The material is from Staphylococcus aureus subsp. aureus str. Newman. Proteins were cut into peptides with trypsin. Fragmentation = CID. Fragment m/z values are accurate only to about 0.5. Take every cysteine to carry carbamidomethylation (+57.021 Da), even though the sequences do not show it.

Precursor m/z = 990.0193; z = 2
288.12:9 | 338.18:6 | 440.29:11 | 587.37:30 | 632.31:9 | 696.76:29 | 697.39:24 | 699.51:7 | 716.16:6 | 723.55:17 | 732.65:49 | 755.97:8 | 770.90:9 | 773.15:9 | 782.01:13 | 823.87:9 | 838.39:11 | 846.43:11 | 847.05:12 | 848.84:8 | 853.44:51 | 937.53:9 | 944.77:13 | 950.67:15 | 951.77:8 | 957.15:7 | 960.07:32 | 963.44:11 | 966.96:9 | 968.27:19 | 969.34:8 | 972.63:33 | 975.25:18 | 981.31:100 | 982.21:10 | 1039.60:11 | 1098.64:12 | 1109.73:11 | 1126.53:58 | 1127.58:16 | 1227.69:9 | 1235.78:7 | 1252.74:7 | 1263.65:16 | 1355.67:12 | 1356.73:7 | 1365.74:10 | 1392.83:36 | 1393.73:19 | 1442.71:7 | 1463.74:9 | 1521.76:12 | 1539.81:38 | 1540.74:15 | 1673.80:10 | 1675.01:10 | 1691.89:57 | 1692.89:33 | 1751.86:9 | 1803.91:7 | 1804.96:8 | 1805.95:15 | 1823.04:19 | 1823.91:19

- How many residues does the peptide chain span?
  19 residues long.

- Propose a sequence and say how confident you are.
  - RALVPSGASTGEHEAVELR [0.99]

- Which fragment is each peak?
  288.12 y2
587.37 y5
853.44 y7
1039.60 y9
1227.69 y11
1355.67 y13
1442.71 y14
1539.81 y15
1751.86 y17
1823.04 y18
440.29 b4
1126.53 b12
1263.65 b13
632.31 b13^2+
1392.83 b14
1463.74 b15
732.65 b15^2+
782.01 b16^2+
1691.89 b17
846.43 b17^2+
1804.96 b18
699.51 y6-NH3
1521.76 y15-H2O
1805.95 y18-NH3
1673.80 b17-H2O
1098.64 a12
1235.78 a13
981.31 parent-H2O^2+
1127.58 b12 iso1
1356.73 y13 iso1
1393.73 b14 iso1
1540.74 y15 iso1
1692.89 b17 iso1
1823.91 y18 iso1

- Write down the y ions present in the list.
  y2, y5, y7, y9, y11, y13, y14, y15, y17 and y18.

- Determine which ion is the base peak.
  Peak at m/z 981.31, assigned parent-H2O^2+: the whole peptide after loss of water.

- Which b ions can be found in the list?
  b4, b12, b13, b14, b15, b16, b17 and b18.